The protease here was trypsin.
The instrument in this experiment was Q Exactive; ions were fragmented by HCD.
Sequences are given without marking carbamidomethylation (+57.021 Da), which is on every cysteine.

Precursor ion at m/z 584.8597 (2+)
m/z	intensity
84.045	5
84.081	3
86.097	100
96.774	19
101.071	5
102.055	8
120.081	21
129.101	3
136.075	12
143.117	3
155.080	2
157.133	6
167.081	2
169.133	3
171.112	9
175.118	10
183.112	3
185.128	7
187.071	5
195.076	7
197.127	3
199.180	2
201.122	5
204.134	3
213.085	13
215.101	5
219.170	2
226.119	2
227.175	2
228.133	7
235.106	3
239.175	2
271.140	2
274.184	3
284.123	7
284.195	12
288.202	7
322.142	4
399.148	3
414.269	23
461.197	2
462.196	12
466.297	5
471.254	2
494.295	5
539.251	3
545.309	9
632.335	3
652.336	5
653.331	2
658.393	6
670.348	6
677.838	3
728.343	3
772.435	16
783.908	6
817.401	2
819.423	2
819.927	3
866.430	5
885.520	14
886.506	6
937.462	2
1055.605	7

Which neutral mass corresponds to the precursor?
1167.705 Da, obtained as 2 × (m/z − 1.00728).

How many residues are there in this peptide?
The peptide has 11 residues.

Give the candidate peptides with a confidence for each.
IGILNIMPLGK
Reliability: 99%

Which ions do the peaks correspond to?
- imm(L/I), 86.097
- y4, 414.269
- y7, 772.435
- y8, 885.520
- b3, 284.195
- y5, 545.309
- b2, 171.112
- internal-LN, 228.133
- y6, 658.393
- b5-17, 494.295
- a2, 143.117
- y1-18, 129.101
- y2, 204.134
- imm(K-17), 84.081
- internal-IL-28, 199.180
- internal-IL, 227.175

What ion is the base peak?
Ion: imm(L/I). m/z: 86.097. Corresponds to the immonium ion of leucine or isoleucine.